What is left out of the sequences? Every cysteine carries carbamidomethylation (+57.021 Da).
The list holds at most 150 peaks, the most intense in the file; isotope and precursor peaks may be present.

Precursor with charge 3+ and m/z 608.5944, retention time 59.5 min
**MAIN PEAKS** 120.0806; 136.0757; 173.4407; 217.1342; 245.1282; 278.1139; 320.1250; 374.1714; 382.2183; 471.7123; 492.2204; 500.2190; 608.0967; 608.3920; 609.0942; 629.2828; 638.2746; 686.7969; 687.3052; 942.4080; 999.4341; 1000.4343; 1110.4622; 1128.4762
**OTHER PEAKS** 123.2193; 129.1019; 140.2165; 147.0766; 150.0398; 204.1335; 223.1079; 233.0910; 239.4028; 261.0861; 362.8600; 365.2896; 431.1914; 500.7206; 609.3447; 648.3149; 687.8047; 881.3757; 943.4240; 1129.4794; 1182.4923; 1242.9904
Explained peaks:
- y2 +GK, 204.1335
- y4 +CQ, 492.2204
- y5 +H, 629.2828
- y8 +PSE, 942.4080
- y8^2, 471.7123
- y9 +G, 999.4341
- y9^2, 500.2190
- y10 +E, 1128.4762
- y11^2 +F, 638.2746
- y12^2 +P, 686.7969
- y1-18, 129.1019
- y10-18, 1110.4622
- b3-18, 320.1250
- a2, 147.0766
- int. PF-28, 217.1342
- int. PF, 245.1282
- int. YN, 278.1139
- int. PFE, 374.1714
- int. PFEG, 431.1914
- Imm-F, 120.0806
- Imm-Y, 136.0757
- y9^2 isotope, 500.7206
- y9 isotope, 1000.4343
- y10 isotope, 1129.4794
Suggested sequence: SSYNPFEGPSEHCQGK
Match probability: 0.99
Runners-up: none close
Modified residues: only the fixed ones | Explained intensity: 62% | Bonds covered: 8 of 15 | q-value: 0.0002 | Precursor neutral mass: 1822.761 Da

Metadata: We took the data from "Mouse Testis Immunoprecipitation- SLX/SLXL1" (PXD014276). The sample originates from Mus musculus. Sample details: material: testis lysate; treatment: SLX/SLXL1 antibody immunoprecipitation. Enzyme: trypsin. The method of fragmentation was HCD.